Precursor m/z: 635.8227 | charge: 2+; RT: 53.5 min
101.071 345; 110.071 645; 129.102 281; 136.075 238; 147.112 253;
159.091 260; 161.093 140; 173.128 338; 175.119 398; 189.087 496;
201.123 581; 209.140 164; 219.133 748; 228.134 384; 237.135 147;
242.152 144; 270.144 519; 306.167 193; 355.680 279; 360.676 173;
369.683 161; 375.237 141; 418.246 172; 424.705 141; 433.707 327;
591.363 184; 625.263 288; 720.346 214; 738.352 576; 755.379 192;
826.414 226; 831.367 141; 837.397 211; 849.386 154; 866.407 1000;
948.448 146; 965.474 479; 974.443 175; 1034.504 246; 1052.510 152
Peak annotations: 101.071 (a2) | 110.071 (H immonium) | 161.093 (internal ST-CO) | 189.087 (internal ST) | 201.123 (y2-H2O) | 219.133 (y2) | 228.134 (internal QV) | 306.167 (y3) | 360.676 (b8-H2O++) | 369.683 (b8++) | 424.705 (b9-H2O++) | 433.707 (b9++) | 625.263 (b7) | 720.346 (b8-H2O) | 738.352 (b8) | 849.386 (b9-NH3) | 866.407 (b9) | 948.448 (b10-NH3) | 965.474 (b10) | 1034.504 (b11-H2O) | 1052.510 (b11)
Rank 1: GAGHSNTLQVSTV (0.85); else other (0.15)
Modified residues: none; Mass error: -0.4 ppm; Share of listed intensity explained: 63%; Cleavages seen: 5 of 12; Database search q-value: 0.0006; Measured neutral mass: 1269.631 Da; Specificity: one end was not made by the enzyme; Order taken from the database: G1-T7, T12-V13

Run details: Proteins were proteolysed with trypsin. The experiment used HCD for fragmentation.